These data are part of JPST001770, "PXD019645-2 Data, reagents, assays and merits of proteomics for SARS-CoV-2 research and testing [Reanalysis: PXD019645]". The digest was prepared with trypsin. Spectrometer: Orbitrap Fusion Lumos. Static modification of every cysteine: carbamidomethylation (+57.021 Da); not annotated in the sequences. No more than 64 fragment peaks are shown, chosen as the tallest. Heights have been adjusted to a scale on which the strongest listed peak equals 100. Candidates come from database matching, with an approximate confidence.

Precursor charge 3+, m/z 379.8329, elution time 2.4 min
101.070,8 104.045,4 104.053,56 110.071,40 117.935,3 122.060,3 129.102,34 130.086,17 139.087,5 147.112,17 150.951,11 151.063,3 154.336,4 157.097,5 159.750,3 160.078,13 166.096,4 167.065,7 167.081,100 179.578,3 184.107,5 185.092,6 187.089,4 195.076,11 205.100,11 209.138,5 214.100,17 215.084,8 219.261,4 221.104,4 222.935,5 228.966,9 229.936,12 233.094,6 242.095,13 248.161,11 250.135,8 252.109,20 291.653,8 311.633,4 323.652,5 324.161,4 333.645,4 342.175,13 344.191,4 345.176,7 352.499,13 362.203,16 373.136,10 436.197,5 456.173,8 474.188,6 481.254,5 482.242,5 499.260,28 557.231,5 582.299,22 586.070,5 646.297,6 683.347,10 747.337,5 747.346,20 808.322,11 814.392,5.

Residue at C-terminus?
Lysine, written K.

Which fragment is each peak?
147.112 [y1], 248.161 [y2], 362.203 [y3], 499.260 [y4], 250.135 [y4^2], 646.297 [y5], 323.652 [y5^2], 747.346 [y6], 129.102 [y1-H2O], 130.086 [y1-NH3], 344.191 [y3-H2O], 345.176 [y3-NH3], 481.254 [y4-H2O], 582.299 [y5-CH4SO], 291.653 [y5-CH4SO^2], 683.347 [y6-CH4SO], 814.392 [y7-CH4SO], 242.095 [b2-H2O], 373.136 [b3-H2O], 474.188 [b4-H2O], 101.070 [a1], 104.053 [imm(M)], 110.071 [imm(H)]

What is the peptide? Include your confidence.
1) QMMTM(ox)HNTK (99%)

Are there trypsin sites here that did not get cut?
Zero.

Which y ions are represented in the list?
y1, y2, y3, y4, y5 and y6.